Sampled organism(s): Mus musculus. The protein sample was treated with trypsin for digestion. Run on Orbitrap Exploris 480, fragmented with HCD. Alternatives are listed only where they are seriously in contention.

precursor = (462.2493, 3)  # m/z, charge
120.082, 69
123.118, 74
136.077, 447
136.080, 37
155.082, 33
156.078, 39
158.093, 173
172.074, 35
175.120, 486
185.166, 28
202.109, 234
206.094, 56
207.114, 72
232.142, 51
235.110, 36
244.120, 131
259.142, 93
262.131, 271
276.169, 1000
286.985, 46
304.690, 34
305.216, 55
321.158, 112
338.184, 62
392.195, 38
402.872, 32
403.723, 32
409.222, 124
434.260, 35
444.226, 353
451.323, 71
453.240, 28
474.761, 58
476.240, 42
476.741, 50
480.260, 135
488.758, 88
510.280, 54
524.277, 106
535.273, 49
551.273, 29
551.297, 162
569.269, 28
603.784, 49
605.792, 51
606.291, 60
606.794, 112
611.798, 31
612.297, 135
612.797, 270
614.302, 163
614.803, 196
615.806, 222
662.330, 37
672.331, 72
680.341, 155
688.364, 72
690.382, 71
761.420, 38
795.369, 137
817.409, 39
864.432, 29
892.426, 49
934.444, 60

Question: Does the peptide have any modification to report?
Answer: Yes, it bears a TMTpro tag on the N-terminus.

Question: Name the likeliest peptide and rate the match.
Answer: (+304.21)-ERDEAAAYR, 90%

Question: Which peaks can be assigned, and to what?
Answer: 136.077 [immonium Y], 158.093 [y1-NH3], 175.120 [y1], 305.216 [tag ion], 321.158 [y2-NH3], 338.184 [y2], 392.195 [y3-NH3], 409.222 [y3], 434.260 [b1], 453.240 [b5^2], 476.240 [y8^2], 476.741 [y8^2 isotope], 480.260 [y4], 488.758 [b6^2], 524.277 [b7^2], 551.297 [y5], 662.330 [y6-H2O], 680.341 [y6], 688.364 [b3-NH3], 795.369 [y7], 817.409 [b4-NH3], 934.444 [y8-NH3]

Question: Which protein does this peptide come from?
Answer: Amyloid-beta A4 precursor protein-binding family A member 1 (Apba1, B2RUJ5), residues 223 to 231.

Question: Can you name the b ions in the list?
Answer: b1, b5, b6 and b7.